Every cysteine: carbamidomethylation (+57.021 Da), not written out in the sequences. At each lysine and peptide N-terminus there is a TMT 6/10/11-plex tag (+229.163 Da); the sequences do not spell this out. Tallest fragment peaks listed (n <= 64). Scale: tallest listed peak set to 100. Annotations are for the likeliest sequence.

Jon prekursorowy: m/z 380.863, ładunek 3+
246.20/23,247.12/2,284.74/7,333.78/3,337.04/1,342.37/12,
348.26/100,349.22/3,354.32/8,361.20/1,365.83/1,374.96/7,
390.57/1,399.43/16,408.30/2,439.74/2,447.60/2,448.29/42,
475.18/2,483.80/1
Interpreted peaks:
p-H3PO4+++: 348.26
b5++: 448.29
y2: 246.20
b5-H3PO4++: 399.43
b3-H3PO4++: 284.74
p-H2O+++: 374.96
b3++: 333.78
y4: 475.18
Peptide call: RVT[+79.9663]NDAR, 95%
Molecular formula: C40[13C]4H79N15[15N]O17P
Calculated monoisotopic mass: 1139.5651 Da
Matched intensity: 85%
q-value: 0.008
Protein's organism: Mus musculus

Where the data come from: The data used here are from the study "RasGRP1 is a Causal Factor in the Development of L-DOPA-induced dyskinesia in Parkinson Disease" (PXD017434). The sample was obtained from Mus musculus. Sample details: material: striatum; treatment: L-DOPA; extract: phosphopeptide enrichment (Fe-NTA). The protein sample was treated with trypsin for digestion. Spectra were recorded on Orbitrap Fusion using CID fragmentation. Expect fragment mass errors of up to 0.5 m/z.